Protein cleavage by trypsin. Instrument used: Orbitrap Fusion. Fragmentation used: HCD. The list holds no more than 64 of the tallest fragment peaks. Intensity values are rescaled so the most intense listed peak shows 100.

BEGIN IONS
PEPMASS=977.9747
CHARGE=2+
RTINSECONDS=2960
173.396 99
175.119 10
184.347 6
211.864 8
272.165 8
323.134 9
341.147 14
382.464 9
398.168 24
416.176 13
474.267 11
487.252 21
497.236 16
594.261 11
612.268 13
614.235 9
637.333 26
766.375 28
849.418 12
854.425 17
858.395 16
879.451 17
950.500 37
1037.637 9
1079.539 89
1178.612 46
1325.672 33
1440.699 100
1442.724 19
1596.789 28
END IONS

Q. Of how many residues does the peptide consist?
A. 17 amino acid residues.

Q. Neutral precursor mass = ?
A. Computed: 1953.935 Da. Method: (m/z − 1.00728) × 2.

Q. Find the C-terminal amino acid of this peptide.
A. Arginine, symbol R.

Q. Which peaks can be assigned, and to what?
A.
175.119 → y1 +R
474.267 → y4 +LAD
637.333 → y5 +Y
766.375 → y6 +E
879.451 → y7 +L
950.500 → y8 +A
1079.539 → y9 +E
1178.612 → y10 +V
1325.672 → y11 +F
1440.699 → y12 +D
1596.789 → y14 +GV
416.176 → b4
854.425 → y15-NH3^2
341.147 → b3-H2O
398.168 → b4-H2O
497.236 → b5-H2O
612.268 → b6-H2O
858.395 → b8-H2O

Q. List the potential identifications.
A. ETQGVDFVEALEYLADR, firm, 99%

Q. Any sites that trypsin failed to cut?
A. It has none.

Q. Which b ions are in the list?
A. b4.

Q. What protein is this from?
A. DNA primase (dnaG1, A0A0D8FRR7), residues 74 to 90.